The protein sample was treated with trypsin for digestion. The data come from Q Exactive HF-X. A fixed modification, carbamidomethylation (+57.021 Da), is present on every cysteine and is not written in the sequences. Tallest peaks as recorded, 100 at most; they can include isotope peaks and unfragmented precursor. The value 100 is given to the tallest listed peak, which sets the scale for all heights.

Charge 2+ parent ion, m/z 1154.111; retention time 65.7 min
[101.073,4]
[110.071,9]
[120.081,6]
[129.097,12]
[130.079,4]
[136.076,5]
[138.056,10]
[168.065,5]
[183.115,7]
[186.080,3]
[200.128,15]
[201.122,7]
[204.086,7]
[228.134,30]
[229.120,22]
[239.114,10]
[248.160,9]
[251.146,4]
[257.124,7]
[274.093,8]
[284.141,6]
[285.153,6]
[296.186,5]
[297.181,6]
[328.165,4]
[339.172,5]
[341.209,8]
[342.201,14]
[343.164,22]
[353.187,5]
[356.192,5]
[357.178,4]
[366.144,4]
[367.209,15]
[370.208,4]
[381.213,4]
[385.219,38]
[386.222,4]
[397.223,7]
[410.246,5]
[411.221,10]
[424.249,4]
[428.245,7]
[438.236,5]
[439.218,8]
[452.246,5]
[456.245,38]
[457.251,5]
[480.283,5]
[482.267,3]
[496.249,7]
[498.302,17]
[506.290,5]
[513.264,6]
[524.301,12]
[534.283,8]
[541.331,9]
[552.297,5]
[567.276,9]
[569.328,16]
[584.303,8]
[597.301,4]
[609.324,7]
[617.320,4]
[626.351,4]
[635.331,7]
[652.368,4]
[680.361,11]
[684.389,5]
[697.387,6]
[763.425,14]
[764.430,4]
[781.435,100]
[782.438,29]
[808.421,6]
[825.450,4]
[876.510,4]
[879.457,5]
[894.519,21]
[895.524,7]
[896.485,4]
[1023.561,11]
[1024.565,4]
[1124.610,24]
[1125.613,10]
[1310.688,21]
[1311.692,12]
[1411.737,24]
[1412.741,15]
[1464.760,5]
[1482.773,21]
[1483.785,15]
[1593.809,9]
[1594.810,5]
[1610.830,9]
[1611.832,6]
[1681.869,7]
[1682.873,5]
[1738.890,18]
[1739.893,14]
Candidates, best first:
* LDLNLGAQATWTELPWLHTK	99%
Elemental formula: C107H163N27O30 | Monoisotopic mass: 2306.2059 Da | Intensity explained: 77% | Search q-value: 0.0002 | Observed mass: 2306.207 Da
Interpreted peaks:
110.07,immonium H
201.12,a2
228.13,internal LN
229.12,b2
239.11,internal HT
248.16,y2
257.12,internal GAQ
284.14,internal PW
285.15,internal NLG
342.20,b3
343.16,internal DLN
356.19,internal NLGA
367.21,y3-18
370.21,internal LGAQ
385.22,y3
386.22,y3 isotope
397.22,internal LPW
438.24,b4-18
439.22,b4-17
456.25,b4
457.25,b4 isotope
498.30,y4
534.28,internal PWLH
541.33,a5
552.30,b5-17
569.33,b5
609.32,b6-17
626.35,b6
635.33,internal PWLHT
680.36,b7-17
684.39,y5
697.39,b7
763.43,y6-18
764.43,y6-18 isotope
781.44,y6
782.44,y6 isotope
808.42,b8-17
825.45,b8
876.51,y7-18
879.46,b9-17
894.52,y7
895.52,y7 isotope
896.49,b9
1023.56,y8
1024.57,y8 isotope
1124.61,y9
1125.61,y9 isotope
1310.69,y10
1311.69,y10 isotope
1411.74,y11
1412.74,y11 isotope
1464.76,y12-18
1482.77,y12
1483.79,y12 isotope
1593.81,y13-17
1594.81,y13-17 isotope
1610.83,y13
1611.83,y13 isotope
1681.87,y14
1682.87,y14 isotope
1738.89,y15
1739.89,y15 isotope